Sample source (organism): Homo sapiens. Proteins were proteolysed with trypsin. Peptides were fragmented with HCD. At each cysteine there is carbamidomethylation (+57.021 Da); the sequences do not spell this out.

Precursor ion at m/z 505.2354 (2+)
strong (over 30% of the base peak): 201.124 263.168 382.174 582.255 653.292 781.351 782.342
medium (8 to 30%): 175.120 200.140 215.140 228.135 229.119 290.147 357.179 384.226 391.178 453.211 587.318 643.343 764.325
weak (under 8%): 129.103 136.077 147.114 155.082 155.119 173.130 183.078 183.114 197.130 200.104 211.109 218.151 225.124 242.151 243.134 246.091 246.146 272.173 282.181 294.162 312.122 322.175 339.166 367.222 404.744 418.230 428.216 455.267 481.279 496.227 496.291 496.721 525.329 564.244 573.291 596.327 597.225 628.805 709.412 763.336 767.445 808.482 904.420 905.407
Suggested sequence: N(+0.98)LQAEYDR, probability 99%
Mods: deamidation on N1 | Calculated mass: 1008.4512 Da | Precursor error: +5.0 ppm | Matched intensity: 61% | Bond coverage: 6 of 7 | From protein: Dystrophin (DMD, P11532) | Location: 3519-3526 | Species: Homo sapiens | Measured neutral mass: 1008.456 Da
Ion assignments:
  653.292 y5
  201.124 a2
  781.351 y6
  382.174 y6-H2O++
  582.255 y4
  229.119 b2
  453.211 y3
  764.325 y6-NH3
  357.179 b3
  175.120 y1
  391.178 y6++
  290.147 y2
  763.336 y6-H2O
  428.216 b4
  339.166 b3-H2O
  136.077 Imm-Y
  564.244 y4-H2O
  242.151 LQ internal
  496.721 prec-NH3++
  211.109 b2-H2O
  200.104 QA internal
  496.227 prec-H2O++